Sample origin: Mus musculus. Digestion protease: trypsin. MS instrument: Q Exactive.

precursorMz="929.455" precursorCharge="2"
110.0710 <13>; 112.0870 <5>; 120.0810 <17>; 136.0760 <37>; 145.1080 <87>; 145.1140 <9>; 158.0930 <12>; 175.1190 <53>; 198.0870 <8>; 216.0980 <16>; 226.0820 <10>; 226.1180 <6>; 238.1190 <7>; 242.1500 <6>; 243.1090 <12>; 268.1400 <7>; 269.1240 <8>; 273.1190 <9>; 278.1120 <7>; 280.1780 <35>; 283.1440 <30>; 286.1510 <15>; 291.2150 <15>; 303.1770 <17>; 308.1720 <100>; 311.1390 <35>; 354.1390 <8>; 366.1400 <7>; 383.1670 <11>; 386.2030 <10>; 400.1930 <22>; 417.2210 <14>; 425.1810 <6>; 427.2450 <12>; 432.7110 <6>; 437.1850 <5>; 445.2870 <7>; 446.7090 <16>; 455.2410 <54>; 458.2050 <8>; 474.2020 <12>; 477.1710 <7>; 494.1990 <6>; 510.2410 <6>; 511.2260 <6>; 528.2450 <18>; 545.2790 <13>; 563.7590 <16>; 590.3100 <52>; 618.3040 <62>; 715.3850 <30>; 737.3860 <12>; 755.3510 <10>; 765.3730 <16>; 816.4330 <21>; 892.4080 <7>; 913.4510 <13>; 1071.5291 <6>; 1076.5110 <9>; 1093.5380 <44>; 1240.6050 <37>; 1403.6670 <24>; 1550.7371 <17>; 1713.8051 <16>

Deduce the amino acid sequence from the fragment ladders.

The precursor, m/z 929.455 with charge state 2+, has neutral mass 1856.895 Da.

y series, reading in from the C-terminus, initial value water plus a proton (19.018):
y1 175.1190: +156.1012 = R
y2 303.1770: +128.0580 = Q
y3 417.2210: +114.0440 = N
y4 545.2790: +128.0580 = Q
y6 715.3850: +170.1060 = a gap, perhaps A + V, or G + L/I
y7 816.4330: +101.0480 = T
y9 1093.5380: +277.1050 = a gap, perhaps N + Y
y10 1240.6050: +147.0670 = F
y11 1403.6670: +163.0620 = Y
y12 1550.7371: +147.0701 = F
Taking the last y ion from MH+ leaves 307.17 = Y with the terminal +144.10

b ions in order from the N-terminus, measured from a proton (1.007):
b1 308.1720: +307.1647 = Y with the terminal +144.10
b2 455.2410: +147.0690 = F
b3 618.3040: +163.0630 = Y
b4 765.3730: +147.0690 = F

What the steps support is (+144.10)-YFYF(277.1050 Da)T(170.1060 Da)QNQR; they leave the rest open.

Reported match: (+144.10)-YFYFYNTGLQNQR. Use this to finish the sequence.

- YN: calculated 277.106, observed 277.1050
- GL: calculated 170.106, observed 170.1060
Its calculated mass is 1856.897 Da, and the precursor gives 1856.895.

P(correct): 0.99
Fragment ions: {"y1": 175.12, "y2": 303.18, "y3": 417.22, "y4": 545.28, "y6": 715.39, "y7": 816.43, "y9": 1093.54, "y10": 1240.61, "y11": 1403.67, "y12": 1550.74, "b1": 308.17, "b2": 455.24, "b3": 618.30, "b4": 765.37, "y1-NH3": 158.09, "y2-NH3": 286.15, "y3-NH3": 400.19, "y8-NH3": 913.45, "y9-NH3": 1076.51, "a1": 280.18, "a2": 427.25, "a3": 590.31, "internal NT-H2O": 198.09, "internal NT": 216.10, "internal LQ": 242.15, "internal QN": 243.11, "internal NTG": 273.12, "internal YN": 278.11, "internal FY-CO": 283.14, "internal FY": 311.14, "internal NTGL": 386.20, "internal FYN": 425.18, "internal FYF": 458.21, "internal YFY": 474.20, "imm. R-NH3": 112.09, "imm. F": 120.08, "imm. Y": 136.08, "tag ion": 145.11}